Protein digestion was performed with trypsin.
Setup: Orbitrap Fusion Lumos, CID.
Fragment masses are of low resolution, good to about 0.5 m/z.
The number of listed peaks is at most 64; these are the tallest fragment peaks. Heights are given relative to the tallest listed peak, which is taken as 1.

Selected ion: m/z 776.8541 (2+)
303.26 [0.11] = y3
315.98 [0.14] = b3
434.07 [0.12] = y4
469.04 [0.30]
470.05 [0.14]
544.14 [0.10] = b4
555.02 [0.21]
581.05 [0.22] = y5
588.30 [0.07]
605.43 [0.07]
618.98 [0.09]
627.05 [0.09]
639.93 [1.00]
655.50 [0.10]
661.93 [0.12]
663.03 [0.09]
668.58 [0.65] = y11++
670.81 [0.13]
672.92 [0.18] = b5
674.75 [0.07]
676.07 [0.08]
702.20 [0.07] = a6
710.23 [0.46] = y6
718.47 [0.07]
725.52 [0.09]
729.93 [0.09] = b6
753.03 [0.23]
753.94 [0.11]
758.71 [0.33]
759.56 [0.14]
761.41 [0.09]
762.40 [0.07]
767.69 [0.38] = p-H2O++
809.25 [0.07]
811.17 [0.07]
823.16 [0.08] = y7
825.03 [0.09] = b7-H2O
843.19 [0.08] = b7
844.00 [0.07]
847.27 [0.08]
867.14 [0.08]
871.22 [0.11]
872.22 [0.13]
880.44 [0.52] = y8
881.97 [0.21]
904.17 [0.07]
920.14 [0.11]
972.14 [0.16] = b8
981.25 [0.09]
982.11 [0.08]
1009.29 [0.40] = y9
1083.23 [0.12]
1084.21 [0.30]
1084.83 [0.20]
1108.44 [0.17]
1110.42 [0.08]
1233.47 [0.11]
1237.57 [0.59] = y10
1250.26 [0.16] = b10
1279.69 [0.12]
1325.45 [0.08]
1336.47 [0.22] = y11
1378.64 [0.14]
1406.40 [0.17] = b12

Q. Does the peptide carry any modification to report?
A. Yes (N-ethylmaleimide on C4).

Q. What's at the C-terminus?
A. Lysine (K).

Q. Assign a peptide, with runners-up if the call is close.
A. SEVC[+125.0477]EGLEFMGVK
P(correct): 0.99